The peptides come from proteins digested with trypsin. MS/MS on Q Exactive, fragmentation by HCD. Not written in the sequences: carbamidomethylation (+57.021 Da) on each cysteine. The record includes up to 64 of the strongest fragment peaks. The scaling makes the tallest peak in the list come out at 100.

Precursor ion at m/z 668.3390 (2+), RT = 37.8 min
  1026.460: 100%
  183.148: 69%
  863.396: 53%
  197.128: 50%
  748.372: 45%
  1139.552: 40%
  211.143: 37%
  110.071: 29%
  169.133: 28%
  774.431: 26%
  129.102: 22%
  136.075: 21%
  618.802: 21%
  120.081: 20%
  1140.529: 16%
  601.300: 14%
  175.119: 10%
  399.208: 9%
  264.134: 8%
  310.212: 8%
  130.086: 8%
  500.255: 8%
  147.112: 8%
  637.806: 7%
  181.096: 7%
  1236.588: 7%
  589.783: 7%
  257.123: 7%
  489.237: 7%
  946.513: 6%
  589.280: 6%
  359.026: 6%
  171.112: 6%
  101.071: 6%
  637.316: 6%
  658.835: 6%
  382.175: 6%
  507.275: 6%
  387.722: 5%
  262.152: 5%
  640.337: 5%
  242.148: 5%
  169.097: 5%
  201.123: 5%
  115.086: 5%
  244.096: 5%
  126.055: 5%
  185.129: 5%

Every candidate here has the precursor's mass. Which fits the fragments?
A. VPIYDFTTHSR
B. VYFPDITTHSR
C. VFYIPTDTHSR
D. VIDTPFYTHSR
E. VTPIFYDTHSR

It is A, VPIYDFTTHSR. A count of matched b and y ions gives 13 for A, 7 for B, 6 for C, 6 for D and 7 for E.

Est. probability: 99%
Peak identities:
mz,ion
110.071,Imm-H
120.081,Imm-F
136.075,Imm-Y
169.133,a2+
175.119,y1+
183.148,int PI-CO
197.128,b2+
211.143,int PI
262.152,y2+
310.212,b3+
399.208,y3+
500.255,y4+
601.300,y5+
618.802,y10++
748.372,y6+
863.396,y7+
1026.460,y8+
1139.552,y9+
1236.588,y10+